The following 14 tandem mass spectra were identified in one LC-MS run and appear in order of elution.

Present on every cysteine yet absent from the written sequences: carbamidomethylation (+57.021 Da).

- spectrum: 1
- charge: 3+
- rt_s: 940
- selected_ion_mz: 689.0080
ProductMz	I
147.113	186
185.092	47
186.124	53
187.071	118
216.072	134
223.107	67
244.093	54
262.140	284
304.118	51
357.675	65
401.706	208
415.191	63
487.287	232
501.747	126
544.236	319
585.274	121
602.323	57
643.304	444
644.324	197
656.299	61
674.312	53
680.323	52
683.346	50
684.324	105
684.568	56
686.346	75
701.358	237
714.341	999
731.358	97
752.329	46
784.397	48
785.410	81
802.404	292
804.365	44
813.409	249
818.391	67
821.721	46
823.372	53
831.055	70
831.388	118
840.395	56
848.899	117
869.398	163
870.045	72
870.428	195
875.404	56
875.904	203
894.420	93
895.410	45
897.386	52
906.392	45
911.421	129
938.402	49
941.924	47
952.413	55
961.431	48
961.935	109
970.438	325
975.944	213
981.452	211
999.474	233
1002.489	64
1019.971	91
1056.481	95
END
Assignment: ETGKPKGDATVSYEDPATAK
Confidence: 0.90
Elemental formula: C88H141N23O34
Calculated monoisotopic mass: 2064.0011 Da
Bond coverage: 7 of 19
Neutral mass: 2064.002 Da
Ion assignments: y1+ (147.11) | int. GDA (244.09) | y5+ (487.29) | y13++ (684.32) | y7+ (731.36) | a8+ (785.41) | b8+ (813.41) | y8+ (894.42) | y9+ (981.45)

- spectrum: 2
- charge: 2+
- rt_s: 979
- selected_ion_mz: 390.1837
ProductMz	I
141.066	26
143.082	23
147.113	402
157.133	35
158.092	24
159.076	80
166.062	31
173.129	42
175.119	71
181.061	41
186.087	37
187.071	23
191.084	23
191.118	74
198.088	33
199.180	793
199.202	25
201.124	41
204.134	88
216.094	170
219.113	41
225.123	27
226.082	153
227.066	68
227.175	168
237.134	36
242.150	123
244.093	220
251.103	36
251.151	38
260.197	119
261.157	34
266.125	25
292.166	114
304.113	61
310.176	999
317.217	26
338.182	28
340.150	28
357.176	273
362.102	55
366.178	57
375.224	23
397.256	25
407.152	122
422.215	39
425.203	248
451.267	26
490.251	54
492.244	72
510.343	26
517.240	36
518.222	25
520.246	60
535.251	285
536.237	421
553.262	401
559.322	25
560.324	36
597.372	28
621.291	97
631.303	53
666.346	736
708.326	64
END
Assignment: ASMDDLK
Confidence: 0.90
Elemental formula: C31H54N8O13S
Calculated monoisotopic mass: 778.3531 Da
Bond coverage: 6 of 6
Neutral mass: 778.353 Da
Ion assignments: b2-H2O+ (141.07) | y1+ (147.11) | b2+ (159.08) | y2+ (260.20) | y3+ (375.22) | y4+ (490.25) | y5+ (621.29) | y6+ (708.33)

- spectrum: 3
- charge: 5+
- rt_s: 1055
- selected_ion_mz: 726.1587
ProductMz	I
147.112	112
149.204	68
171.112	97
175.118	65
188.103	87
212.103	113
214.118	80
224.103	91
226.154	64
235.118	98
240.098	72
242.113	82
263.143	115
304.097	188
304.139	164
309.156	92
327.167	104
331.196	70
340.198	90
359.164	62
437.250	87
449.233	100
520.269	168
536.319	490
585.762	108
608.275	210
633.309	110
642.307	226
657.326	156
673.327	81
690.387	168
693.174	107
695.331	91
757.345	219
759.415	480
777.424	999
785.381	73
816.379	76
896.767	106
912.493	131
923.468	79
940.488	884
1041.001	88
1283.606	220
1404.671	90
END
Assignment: KPNPVPGSYPTQSGHPHLTPNHPAAQMQHASSQK
Confidence: 0.90
Elemental formula: C157H240N50O48S
Calculated monoisotopic mass: 3625.7597 Da
Bond coverage: 15 of 33
Neutral mass: 3625.757 Da
Ion assignments: y1+ (147.11) | int. PN (212.10) | int. PGS-H2O (224.10) | b2+ (226.15) | int. HP (235.12) | int. PGS (242.11) | int. PNP (309.16) | int. PTQ (327.17) | b3+ (340.20) | b4+ (437.25) | y4+ (449.23) | y5+ (520.27) | b5+ (536.32) | int. PTQSGH (608.28) | y12-H2O++ (633.31) | y12++ (642.31) | y6+ (657.33) | b7+ (690.39) | b8-H2O+ (759.42) | b8+ (777.42) | y7+ (785.38) | y15++ (816.38) | a9+ (912.49) | y17++ (923.47) | b9+ (940.49) | y12+ (1283.61)

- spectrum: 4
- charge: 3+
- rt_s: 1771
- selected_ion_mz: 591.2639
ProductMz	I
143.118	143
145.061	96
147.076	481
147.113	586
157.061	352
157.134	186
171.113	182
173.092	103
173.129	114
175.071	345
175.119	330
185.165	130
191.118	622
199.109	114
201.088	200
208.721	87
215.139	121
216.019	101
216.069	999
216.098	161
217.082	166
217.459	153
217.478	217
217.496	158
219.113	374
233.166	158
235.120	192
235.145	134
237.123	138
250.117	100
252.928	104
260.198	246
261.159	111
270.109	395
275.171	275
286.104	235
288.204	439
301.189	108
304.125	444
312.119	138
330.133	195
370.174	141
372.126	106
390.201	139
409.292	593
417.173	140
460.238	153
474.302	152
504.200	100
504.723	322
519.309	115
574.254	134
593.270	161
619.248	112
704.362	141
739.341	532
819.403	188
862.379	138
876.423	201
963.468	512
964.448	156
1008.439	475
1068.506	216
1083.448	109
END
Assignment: SSEEAIFPGDPHDDKQ
Confidence: 0.90
Elemental formula: C75H110N20O30
Calculated monoisotopic mass: 1770.7697 Da
Bond coverage: 7 of 15
Neutral mass: 1770.770 Da
Ion assignments: y1+ (147.08) | b2-H2O+ (157.06) | b2+ (175.07) | int. PGD (270.11) | y2+ (275.17) | b3-H2O+ (286.10) | y6++ (370.17) | y3+ (390.20) | b5+ (504.20) | y9++ (504.72) | int. PHDDK (593.27) | int. PGDPHD (619.25) | y6+ (739.34) | y9+ (1008.44)

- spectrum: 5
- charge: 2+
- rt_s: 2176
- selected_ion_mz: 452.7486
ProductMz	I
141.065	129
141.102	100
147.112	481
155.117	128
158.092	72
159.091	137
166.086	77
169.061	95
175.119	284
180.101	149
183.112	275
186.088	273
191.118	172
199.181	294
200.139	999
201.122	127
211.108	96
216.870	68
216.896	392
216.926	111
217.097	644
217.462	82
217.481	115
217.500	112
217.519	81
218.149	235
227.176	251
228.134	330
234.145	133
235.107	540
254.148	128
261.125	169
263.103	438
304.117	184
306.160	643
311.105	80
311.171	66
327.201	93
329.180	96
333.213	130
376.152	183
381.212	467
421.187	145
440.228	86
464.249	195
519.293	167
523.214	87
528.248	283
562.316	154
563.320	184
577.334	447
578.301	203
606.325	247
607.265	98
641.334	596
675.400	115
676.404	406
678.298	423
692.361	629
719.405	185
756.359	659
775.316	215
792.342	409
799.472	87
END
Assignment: ANLSWSVK
Confidence: 0.90
Elemental formula: C41H65N11O12
Calculated monoisotopic mass: 903.4814 Da
Bond coverage: 5 of 7
Neutral mass: 903.483 Da
Ion assignments: y1+ (147.11) | a2+ (158.09) | imm W (159.09) | b2-NH3+ (169.06) | b2+ (186.09) | y3+ (333.21) | y4+ (519.29) | y5+ (606.33) | y6+ (719.41)

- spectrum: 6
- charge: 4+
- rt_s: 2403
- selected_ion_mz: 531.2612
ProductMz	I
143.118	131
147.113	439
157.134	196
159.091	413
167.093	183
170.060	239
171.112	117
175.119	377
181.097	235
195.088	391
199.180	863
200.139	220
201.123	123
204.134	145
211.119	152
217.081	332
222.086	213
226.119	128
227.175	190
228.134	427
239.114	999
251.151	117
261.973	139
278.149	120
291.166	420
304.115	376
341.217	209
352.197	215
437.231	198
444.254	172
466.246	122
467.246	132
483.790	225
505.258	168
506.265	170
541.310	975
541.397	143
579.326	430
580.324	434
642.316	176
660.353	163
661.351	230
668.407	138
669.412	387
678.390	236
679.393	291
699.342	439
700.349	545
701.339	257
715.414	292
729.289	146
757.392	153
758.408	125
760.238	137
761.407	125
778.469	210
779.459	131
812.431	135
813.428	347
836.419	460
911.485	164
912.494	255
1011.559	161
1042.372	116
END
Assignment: WLHCMTDDPPTVKPPTAR
Confidence: 0.90
Elemental formula: C93H144N26O27S2
Calculated monoisotopic mass: 2121.0136 Da
Bond coverage: 6 of 17
Neutral mass: 2121.016 Da
Ion assignments: imm W (159.09) | y1+ (175.12) | b3+ (437.23) | y4+ (444.25) | y9++ (483.79) | y5+ (541.31) | y6+ (669.41)

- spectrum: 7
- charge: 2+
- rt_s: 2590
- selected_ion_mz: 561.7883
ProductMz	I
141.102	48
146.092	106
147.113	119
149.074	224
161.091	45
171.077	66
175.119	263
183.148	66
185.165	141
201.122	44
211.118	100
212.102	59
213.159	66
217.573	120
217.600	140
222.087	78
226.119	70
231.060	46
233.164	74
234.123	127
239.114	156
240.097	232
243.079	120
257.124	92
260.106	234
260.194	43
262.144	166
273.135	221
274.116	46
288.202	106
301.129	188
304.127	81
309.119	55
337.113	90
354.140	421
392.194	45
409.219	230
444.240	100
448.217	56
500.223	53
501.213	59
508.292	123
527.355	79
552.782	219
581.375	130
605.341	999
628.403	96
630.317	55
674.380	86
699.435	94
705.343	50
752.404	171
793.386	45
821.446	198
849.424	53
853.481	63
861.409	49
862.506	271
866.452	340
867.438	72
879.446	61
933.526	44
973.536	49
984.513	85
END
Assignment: QQNFPVFSR
Confidence: 0.99
Elemental formula: C51H75N15O14
Calculated monoisotopic mass: 1121.5618 Da
Bond coverage: 6 of 8
Neutral mass: 1121.562 Da
Ion assignments: y1+ (175.12) | b2-H2O+ (239.11) | b2-NH3+ (240.10) | b2+ (257.12) | b3-NH3+ (354.14) | y3-NH3+ (392.19) | y3+ (409.22) | b4-H2O+ (500.22) | b4-NH3+ (501.21) | y4+ (508.29) | precursor-H2O++ (552.78) | y5+ (605.34) | y6+ (752.40) | y7-NH3+ (849.42) | y7+ (866.45)
Further peaks fit a co-eluting peptide: MQYATGPLLK (2+), giving y1+ (147.11) | b2+ (260.11) | y5+ (527.36) | y6+ (628.40) | y7+ (699.44) | y8+ (862.51)

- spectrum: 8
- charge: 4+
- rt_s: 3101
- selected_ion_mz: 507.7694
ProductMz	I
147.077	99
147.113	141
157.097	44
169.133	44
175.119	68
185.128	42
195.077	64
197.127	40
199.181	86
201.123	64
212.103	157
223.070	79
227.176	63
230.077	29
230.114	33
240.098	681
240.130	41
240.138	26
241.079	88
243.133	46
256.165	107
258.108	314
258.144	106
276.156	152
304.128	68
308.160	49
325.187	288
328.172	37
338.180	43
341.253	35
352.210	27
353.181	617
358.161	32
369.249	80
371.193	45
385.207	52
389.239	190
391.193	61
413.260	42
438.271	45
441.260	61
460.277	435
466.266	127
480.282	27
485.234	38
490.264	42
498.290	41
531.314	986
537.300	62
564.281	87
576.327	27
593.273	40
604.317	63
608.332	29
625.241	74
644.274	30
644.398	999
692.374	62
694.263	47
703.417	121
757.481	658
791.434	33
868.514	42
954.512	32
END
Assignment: GRNIYLEDIYVKPEYR
Confidence: 0.90
Elemental formula: C93H142N24O27
Calculated monoisotopic mass: 2027.0476 Da
Bond coverage: 9 of 15
Neutral mass: 2027.048 Da
Ion assignments: y1+ (175.12) | b3+ (328.17) | y2+ (338.18) | a4+ (413.26) | b4+ (441.26) | y4+ (564.28) | a5+ (576.33) | b5+ (604.32) | y5+ (692.37) | y6+ (791.43) | y7+ (954.51)
Further peaks fit a co-eluting peptide: EQILAALEK (2+), giving y1+ (147.11) | b2+ (258.11) | y2+ (276.16) | b3+ (371.19) | y3+ (389.24) | y4+ (460.28) | y5+ (531.31) | y6+ (644.40) | y7+ (757.48)

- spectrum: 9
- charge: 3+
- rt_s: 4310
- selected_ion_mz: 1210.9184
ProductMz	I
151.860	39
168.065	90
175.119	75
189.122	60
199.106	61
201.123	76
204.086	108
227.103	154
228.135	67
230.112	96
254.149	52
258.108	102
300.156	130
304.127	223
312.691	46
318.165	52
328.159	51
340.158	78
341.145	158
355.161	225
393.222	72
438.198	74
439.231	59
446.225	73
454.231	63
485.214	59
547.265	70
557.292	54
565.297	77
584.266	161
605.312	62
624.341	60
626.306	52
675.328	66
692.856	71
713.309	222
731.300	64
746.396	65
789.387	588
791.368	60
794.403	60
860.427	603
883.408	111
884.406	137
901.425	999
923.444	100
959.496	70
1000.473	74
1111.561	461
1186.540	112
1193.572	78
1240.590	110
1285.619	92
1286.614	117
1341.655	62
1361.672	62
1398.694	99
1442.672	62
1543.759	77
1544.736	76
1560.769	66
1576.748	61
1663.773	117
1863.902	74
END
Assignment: VGGNKPAGGDFGEVLNSTASASATTTEPLPEQTQEGL
Confidence: 0.90
Elemental formula: C153H244N42O60
Calculated monoisotopic mass: 3629.7333 Da
Bond coverage: 16 of 36
Neutral mass: 3629.733 Da
Ion assignments: y2+ (189.12) | int. ASA (230.11) | y3-H2O+ (300.16) | y3+ (318.17) | b4+ (328.16) | int. PEQ (355.16) | b5-NH3+ (439.23) | y4+ (446.23) | y5+ (547.27) | int. PLPEQ (565.30) | int. PEQTQ (584.27) | b7+ (624.34) | y6+ (675.33) | int. PEQTQE (713.31) | y8-H2O+ (883.41) | y8-NH3+ (884.41) | y8+ (901.43) | b11+ (1000.47) | y10+ (1111.56) | b13+ (1186.54) | y11+ (1240.59) | b14+ (1285.62) | b14+ 13C (1286.61) | y12+ (1341.66) | b15+ (1398.69) | y14+ (1543.76)

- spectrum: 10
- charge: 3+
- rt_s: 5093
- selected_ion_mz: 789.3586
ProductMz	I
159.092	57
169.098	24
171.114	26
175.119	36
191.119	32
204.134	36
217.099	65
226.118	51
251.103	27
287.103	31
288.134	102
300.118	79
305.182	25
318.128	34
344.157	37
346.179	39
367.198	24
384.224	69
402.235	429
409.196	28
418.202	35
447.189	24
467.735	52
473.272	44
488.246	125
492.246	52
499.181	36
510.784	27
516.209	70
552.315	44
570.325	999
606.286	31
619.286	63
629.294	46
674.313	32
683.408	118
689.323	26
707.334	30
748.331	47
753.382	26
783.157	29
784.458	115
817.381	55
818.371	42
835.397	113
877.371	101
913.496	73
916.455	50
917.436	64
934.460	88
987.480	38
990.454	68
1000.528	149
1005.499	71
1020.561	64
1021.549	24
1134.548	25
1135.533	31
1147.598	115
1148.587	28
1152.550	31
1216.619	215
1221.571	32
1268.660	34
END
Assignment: GDPQYLLDSNSWIEEMPSER
Confidence: 0.90
Elemental formula: C102H152N26O37S
Calculated monoisotopic mass: 2365.0532 Da
Bond coverage: 7 of 19
Neutral mass: 2365.054 Da
Ion assignments: imm W (159.09) | y1+ (175.12) | y4+ (488.25) | y5+ (619.29) | b6+ (674.31) | y6+ (748.33) | y7+ (877.37) | y8+ (990.45)

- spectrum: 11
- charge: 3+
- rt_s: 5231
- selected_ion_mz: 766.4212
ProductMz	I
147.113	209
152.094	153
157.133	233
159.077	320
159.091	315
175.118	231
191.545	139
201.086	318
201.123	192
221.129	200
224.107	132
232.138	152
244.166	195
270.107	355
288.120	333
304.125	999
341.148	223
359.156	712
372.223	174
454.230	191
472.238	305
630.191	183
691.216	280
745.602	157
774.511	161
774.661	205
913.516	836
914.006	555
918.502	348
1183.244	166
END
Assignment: ASEALPELLRPVTPITTFEGR
Confidence: 0.90
Elemental formula: C103H169N27O32
Calculated monoisotopic mass: 2296.2427 Da
Bond coverage: 6 of 20
Neutral mass: 2296.242 Da
Ion assignments: b2+ (159.08) | y1+ (175.12) | int. EA (201.09) | int. VT (201.12) | y2+ (232.14) | b3-H2O+ (270.11) | b3+ (288.12) | b4-H2O+ (341.15) | b4+ (359.16) | b5-H2O+ (454.23) | b5+ (472.24) | y16++ (913.52)

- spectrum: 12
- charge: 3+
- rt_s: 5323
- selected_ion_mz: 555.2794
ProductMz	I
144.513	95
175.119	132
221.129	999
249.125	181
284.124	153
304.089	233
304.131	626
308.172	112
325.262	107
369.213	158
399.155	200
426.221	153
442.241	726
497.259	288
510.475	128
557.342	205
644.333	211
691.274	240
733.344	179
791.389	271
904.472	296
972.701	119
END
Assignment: TFDPEGILFFAGGHR
Confidence: 0.99
Elemental formula: C78H110N20O21
Calculated monoisotopic mass: 1662.8154 Da
Bond coverage: 7 of 14
Neutral mass: 1662.816 Da
Ion assignments: y1+ (175.12) | a2+ (221.13) | b2+ (249.13) | int. PEG (284.12) | y4+ (426.22) | y5+ (497.26) | y6+ (644.33) | y7+ (791.39) | y8+ (904.47)

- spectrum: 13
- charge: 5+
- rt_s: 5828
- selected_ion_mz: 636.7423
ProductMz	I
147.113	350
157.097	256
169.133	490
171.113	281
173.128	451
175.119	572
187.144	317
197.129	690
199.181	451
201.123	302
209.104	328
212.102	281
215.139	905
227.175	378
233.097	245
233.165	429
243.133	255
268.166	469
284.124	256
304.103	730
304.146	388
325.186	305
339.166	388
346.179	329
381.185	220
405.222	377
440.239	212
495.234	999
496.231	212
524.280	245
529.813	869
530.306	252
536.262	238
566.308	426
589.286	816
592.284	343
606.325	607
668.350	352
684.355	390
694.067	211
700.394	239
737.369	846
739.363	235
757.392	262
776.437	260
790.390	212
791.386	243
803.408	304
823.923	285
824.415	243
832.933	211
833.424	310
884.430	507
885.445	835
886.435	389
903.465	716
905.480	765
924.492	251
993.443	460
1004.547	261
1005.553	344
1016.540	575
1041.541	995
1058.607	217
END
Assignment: TAHANPPTLLLPVAHMLDGGDPADLAFLRR
Confidence: 0.90
Elemental formula: C142H227N41O40S
Calculated monoisotopic mass: 3178.6710 Da
Bond coverage: 10 of 29
Neutral mass: 3178.675 Da
Ion assignments: y1+ (175.12) | int. PVA (268.17) | int. DPA (284.12) | b4+ (381.19) | int. PVAH (405.22) | b5+ (495.23) | y9++ (529.81) | int. PVAHM (536.26) | b6+ (592.28) | y19+++ (684.36) | b8+ (790.39) | y15++ (823.92) | b9-H2O+ (885.45) | b9-NH3+ (886.44) | b9+ (903.47) | b10+ (1016.54) | y9+ (1058.61)

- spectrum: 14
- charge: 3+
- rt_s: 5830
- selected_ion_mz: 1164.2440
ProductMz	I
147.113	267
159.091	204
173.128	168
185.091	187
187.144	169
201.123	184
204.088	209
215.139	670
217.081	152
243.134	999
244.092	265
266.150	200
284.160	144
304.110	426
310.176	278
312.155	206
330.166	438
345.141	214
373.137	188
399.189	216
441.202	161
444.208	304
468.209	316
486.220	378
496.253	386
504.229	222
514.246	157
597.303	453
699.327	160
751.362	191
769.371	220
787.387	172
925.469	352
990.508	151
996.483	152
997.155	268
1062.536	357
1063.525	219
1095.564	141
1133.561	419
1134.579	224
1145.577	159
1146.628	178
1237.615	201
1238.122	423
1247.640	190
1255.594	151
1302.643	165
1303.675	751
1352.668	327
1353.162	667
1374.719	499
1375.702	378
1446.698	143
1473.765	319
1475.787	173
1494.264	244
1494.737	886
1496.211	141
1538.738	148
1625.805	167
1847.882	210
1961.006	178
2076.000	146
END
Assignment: IESSSPSVTEGQTLDLNCVVAGLAHSQITWYK
Confidence: 0.90
Elemental formula: C152H240N40O52S
Calculated monoisotopic mass: 3489.7086 Da
Bond coverage: 15 of 31
Neutral mass: 3489.710 Da
Ion assignments: y1+ (147.11) | imm W (159.09) | int. VT-CO (173.13) | int. SP (185.09) | int. VT (201.12) | a2+ (215.14) | int. ES (217.08) | b2+ (243.13) | int. PSV-H2O (266.15) | int. PSV (284.16) | y2+ (310.18) | b3-H2O+ (312.16) | b3+ (330.17) | b4-H2O+ (399.19) | b5-H2O+ (486.22) | y3+ (496.25) | b5+ (504.23) | int. PSVTE (514.25) | y4+ (597.30) | b8-H2O+ (769.37) | b8+ (787.39) | y7+ (925.47) | y8+ (1062.54) | y9+ (1133.56) | y22++ (1237.62) | y22++ 13C (1238.12) | y11+ (1303.68) | y24++ (1352.67) | y24++ 13C (1353.16) | y12+ (1374.72) | y13+ (1473.77) | y27++ (1494.26)

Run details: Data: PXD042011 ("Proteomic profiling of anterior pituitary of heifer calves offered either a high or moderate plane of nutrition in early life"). Organism(s): Bos taurus. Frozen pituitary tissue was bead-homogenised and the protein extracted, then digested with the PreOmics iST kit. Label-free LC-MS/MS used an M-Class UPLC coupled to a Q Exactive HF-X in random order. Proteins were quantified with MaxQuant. Sample details: material: anterior pituitary; time: 21 weeks of age. Proteins were proteolysed with trypsin. The fragments were produced by HCD.